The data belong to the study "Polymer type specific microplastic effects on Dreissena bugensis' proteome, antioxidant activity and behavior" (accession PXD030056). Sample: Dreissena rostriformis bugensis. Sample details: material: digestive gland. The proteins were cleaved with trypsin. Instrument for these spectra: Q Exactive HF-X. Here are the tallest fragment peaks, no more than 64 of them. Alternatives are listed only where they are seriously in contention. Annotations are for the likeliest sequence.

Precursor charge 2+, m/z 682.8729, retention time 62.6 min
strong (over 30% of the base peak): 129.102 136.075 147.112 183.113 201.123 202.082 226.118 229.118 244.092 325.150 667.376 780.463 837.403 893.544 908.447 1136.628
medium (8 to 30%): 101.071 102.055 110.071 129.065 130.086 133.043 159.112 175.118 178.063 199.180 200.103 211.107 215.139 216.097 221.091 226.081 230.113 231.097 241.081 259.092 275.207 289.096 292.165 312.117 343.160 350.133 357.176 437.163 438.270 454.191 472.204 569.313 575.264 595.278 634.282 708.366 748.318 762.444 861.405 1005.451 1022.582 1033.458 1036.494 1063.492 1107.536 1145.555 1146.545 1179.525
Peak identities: 101.071 -> imm Q, 102.055 -> a1, 129.102 -> y1-H2O, 130.086 -> y1-NH3, 136.075 -> imm Y, 147.112 -> y1, 201.123 -> a2, 211.107 -> b2-H2O, 215.139 -> int. LT, 216.097 -> int. NE-CO, 226.081 -> int. NE-H2O, 229.118 -> b2, 230.113 -> int. TQ, 244.092 -> int. NE, 275.207 -> y2, 292.165 -> int. YK, 325.150 -> b3-H2O, 343.160 -> b3, 357.176 -> int. NEL, 438.270 -> y3, 454.191 -> b4-H2O, 472.204 -> b4, 667.376 -> y5, 762.444 -> y6-H2O, 780.463 -> y6, 893.544 -> y7, 1022.582 -> y8, 1136.628 -> y9
Peptide: EVNELLTQYKK 0.99
Modified residues: none | Chemical formula: C61H101N15O20 | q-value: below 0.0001 | Protein: Signal recognition particle 54 kDa protein (DPMN_087353, A0A9D4QW16) | Position in protein: 416-426 | Measured neutral mass: 1363.731 Da
Another precursor seems to contribute: EEAQAEIEQYR, charge 2, m/z 683.32; its peaks: 175.118 -> y1, 259.092 -> b2, 595.278 -> y4, 708.366 -> y5, 837.403 -> y6, 908.447 -> y7, 1107.536 -> y9